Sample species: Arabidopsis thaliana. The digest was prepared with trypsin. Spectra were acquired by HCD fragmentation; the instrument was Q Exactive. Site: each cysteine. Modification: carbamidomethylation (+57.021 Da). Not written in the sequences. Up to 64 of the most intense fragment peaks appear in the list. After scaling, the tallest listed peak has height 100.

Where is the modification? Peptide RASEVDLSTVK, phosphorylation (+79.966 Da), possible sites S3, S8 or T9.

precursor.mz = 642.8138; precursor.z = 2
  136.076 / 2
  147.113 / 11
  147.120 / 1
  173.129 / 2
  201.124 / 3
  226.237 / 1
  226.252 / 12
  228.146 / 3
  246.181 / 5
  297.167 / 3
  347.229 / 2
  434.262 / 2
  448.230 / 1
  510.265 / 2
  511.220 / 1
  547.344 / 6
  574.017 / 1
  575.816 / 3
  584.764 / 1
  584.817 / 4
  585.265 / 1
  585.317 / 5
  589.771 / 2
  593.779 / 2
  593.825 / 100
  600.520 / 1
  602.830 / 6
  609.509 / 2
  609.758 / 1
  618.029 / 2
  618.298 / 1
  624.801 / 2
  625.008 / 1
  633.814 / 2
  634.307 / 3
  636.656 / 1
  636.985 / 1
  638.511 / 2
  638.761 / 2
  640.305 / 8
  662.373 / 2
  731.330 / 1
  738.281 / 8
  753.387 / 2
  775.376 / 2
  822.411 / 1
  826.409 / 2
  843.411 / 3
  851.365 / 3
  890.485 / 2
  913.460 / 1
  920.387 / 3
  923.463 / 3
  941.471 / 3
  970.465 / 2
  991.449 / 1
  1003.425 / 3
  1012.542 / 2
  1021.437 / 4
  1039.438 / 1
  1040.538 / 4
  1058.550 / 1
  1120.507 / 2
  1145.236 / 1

The ion evidence from y5 at 547.344, b6 at 738.281 and b7 at 851.365 matches a modified S3 and not a modification on S8. Looking at y5 at 547.344, b6 at 738.281 and b7 at 851.365, the match is with S3, not with T9. The site of modification is S3; the peptide is RAS[Phospho]EVDLSTVK.

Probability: 99%
Peak annotations:
147.113 y1
246.181 y2
347.229 y3
434.262 y4
547.344 y5
662.373 y6
890.485 y8
228.146 b2
738.281 b6
851.365 b7
1039.438 b9
297.167 b3-H3PO4
640.305 b6-H3PO4
753.387 b7-H3PO4
920.387 b8-H2O
941.471 b9-H3PO4
1021.437 b9-H2O
511.220 b9-H2O^2
1040.538 b10-H3PO4
1120.507 b10-H2O
593.825 parent-H3PO4^2
633.814 parent-H2O^2
634.307 parent-NH3^2
173.129 internal LS-CO
201.124 internal LS